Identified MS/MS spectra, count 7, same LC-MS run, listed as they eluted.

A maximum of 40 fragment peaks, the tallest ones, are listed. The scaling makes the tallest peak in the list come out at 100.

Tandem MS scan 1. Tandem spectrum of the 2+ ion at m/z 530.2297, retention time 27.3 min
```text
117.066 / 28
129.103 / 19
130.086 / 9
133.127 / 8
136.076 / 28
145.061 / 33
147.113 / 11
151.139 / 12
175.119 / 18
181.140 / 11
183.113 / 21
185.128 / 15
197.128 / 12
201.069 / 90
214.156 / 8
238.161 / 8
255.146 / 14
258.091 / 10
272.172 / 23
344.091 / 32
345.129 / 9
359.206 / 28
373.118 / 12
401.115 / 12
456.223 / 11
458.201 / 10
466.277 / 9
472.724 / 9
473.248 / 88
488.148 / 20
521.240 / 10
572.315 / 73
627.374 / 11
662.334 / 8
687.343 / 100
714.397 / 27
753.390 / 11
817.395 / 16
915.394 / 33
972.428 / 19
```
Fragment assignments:
y1 +R: 175.119
y2 +P: 272.172
y3 +S: 359.206
y4 +N: 473.248
y5 +V: 572.315
y6 +D: 687.343
y7 +C[+125.0477]: 915.394
y7++: 458.201
y8 +G: 972.428
b2 +SG: 145.061
b3 +C[+125.0477]: 373.118
b4 +D: 488.148
y2-NH3: 255.146
y4-NH3: 456.223
a2: 117.066
internal C[+125.0477]D: 344.091
internal GC[+125.0477]D: 401.115
Suggested sequence: SGC[+125.0477]DVNSPR (prob. 90%)

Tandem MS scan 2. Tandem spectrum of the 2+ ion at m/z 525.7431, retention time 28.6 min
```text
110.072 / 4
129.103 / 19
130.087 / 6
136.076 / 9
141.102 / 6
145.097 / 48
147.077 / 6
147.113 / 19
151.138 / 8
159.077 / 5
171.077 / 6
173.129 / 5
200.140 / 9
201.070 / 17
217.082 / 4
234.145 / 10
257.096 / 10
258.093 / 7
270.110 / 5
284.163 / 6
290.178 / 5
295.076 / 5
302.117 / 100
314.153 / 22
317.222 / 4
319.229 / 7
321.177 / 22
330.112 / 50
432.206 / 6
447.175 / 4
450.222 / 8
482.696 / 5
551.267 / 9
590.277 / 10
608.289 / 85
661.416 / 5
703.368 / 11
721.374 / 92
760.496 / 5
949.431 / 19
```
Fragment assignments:
y1 +K: 147.113
y2 +S: 234.145
y3 +S: 321.177
y4 +E: 450.222
y5 +T: 551.267
y6 +G: 608.289
y7 +L: 721.374
y8 +C[+125.0477]: 949.431
b2 +TC[+125.0477]: 330.112
y1-H2O: 129.103
y1-NH3: 130.087
y4-H2O: 432.206
y6-H2O: 590.277
y7-H2O: 703.368
a2: 302.117
internal GT: 159.077
internal ES: 217.082
Suggested sequence: TC[+125.0477]LGTESSK (prob. 90%)

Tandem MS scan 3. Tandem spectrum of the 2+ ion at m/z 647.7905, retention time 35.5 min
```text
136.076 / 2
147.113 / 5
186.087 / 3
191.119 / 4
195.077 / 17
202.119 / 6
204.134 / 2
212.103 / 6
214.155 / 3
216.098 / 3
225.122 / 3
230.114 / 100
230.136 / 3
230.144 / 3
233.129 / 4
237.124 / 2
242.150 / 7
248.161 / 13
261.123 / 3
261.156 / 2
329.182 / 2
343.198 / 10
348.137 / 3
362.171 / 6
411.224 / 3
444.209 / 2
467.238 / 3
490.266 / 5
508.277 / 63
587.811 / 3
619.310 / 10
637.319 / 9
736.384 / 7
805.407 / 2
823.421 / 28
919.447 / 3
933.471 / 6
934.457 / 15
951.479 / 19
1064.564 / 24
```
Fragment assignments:
y1 +K: 147.113
y2 +G: 204.134
y9: 919.447
a2: 348.137
Suggested sequence: FC[+125.0477]DNSSAIQGK (prob. 90%)
Further peaks fit a co-eluting peptide: TQIQSVEPYTK, charge 2, m/z 647.34; its peaks: b2 230.114, y2 248.161, b3 343.198, y3 411.224, y4 508.277, y5 637.319, y6 736.384, y7 823.421, y8 951.479, y9 1064.564

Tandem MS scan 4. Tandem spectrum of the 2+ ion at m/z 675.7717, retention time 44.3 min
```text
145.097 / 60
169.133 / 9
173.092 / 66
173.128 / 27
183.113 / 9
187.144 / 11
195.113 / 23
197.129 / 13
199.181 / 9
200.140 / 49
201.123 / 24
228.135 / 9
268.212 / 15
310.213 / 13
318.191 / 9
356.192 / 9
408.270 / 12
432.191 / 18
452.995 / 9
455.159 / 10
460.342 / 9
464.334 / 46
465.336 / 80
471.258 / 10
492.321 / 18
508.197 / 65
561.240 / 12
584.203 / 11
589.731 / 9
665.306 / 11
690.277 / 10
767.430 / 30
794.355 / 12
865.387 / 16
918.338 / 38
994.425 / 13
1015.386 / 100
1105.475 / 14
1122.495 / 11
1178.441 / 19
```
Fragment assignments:
y3 +C[+125.0477]GK: 432.191
y4 +E: 561.240
y5 +E: 690.277
y6 +C[+125.0477]: 918.338
y7 +P: 1015.386
y7++: 508.197
y8 +Y: 1178.441
y8++: 589.731
b2 +TA: 173.092
a2: 145.097
internal PC[+125.0477]E: 455.159
internal PC[+125.0477]EE: 584.203
Suggested sequence: TAYPC[+125.0477]EEC[+125.0477]GK (prob. 90%)

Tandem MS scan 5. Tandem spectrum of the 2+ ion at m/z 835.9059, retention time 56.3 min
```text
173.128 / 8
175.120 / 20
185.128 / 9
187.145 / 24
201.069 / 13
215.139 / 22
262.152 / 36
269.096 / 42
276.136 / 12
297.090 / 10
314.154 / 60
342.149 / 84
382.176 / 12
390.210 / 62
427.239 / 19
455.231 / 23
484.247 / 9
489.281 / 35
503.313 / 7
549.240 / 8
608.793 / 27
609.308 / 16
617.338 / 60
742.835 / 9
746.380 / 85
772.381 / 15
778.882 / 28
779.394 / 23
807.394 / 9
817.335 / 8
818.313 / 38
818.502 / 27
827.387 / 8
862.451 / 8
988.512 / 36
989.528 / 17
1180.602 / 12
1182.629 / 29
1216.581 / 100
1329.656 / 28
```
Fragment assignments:
y1 +R: 175.120
y2 +S: 262.152
y3 +Q: 390.210
y4 +V: 489.281
y5 +Q: 617.338
y6 +E: 746.380
y7 +K[+114.0429]: 988.512
y8 +C[+125.0477]: 1216.581
y8++: 608.793
y9 +I: 1329.656
b2 +C[+125.0477]L: 342.149
b3 +I: 455.231
a1: 201.069
a2: 314.154
a3: 427.239
p-NH3++: 827.387
Suggested sequence: C[+125.0477]LIC[+125.0477]K[+114.0429]EQVQSR (prob. 90%)

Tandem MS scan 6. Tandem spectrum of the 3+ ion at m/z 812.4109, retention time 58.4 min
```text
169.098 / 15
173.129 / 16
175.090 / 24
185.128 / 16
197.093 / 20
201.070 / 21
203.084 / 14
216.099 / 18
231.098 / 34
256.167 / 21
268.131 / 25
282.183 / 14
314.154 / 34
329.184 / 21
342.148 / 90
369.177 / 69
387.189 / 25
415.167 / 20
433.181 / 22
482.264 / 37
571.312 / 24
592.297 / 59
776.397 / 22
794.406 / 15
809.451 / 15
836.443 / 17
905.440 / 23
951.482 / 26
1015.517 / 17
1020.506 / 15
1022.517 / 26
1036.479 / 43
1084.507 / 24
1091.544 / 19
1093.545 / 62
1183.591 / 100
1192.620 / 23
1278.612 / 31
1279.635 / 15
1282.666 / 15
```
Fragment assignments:
y8: 776.397
y9 +E: 905.440
y10 +M: 1036.479
y11 +K(+114.04): 1278.612
b4: 387.189
b6 +IA: 571.312
b2-H2O: 197.093
b3-H2O: 268.131
b4-H2O: 369.177
b5-H2O: 482.264
Suggested sequence: (+42.01)-ATATIALGTDSIK(+114.04)MENGQSTAAK (prob. 90%)
Precursor error: +4.1 ppm
Bond coverage: 6 of 22
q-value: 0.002

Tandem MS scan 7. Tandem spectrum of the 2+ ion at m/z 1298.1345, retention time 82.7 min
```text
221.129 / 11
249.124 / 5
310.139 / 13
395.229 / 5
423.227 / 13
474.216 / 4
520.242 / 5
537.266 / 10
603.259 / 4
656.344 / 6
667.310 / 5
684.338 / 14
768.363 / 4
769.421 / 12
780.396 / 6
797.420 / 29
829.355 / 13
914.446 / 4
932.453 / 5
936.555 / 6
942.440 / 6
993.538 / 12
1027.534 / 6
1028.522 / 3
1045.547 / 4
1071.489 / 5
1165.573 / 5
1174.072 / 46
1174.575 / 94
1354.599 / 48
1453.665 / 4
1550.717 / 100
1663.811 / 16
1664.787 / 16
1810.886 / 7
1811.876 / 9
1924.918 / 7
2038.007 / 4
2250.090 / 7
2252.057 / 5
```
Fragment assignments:
y3 +C[+125.0477]AR: 474.216
y4 +E: 603.259
y6 +PE: 829.355
y7 +L: 942.440
y8 +E: 1071.489
y11 +PGE: 1354.599
y12 +V: 1453.665
y13 +P: 1550.717
y14 +L: 1663.811
y15 +F: 1810.886
y16 +N: 1924.918
y17 +L: 2038.007
y19 +PD: 2250.090
y20++ +P: 1174.072
b2 +TF: 249.124
b8: 932.453
b9 +L: 1045.547
y20-NH3++: 1165.573
b7-NH3: 768.363
b8-H2O: 914.446
b9-H2O: 1027.534
b9-NH3: 1028.522
a2: 221.129
internal PPD: 310.139
internal PPDL: 423.227
internal PPDLN: 537.266
internal PPDLNF: 684.338
y20++ 13C: 1174.575
y15 13C: 1811.876
Suggested sequence: TFPPDLNFLPVPGEELPEEC[+125.0477]AR (prob. 90%)

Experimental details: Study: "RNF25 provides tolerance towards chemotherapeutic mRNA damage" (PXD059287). The material is from Homo sapiens. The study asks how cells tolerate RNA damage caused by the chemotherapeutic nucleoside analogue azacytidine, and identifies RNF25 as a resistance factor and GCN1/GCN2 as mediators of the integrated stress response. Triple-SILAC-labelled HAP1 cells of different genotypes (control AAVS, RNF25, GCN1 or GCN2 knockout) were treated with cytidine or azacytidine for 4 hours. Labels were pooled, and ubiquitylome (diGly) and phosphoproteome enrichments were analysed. Experimental condition: strain: HAP1; material: cells; dose: 5 µM; time: 4 hours; extract: diGly (ubiquitin remnant) peptide enrichment. Proteins were subjected to digestion with trypsin. The instrument in this experiment was Q Exactive Plus; ions were fragmented by HCD.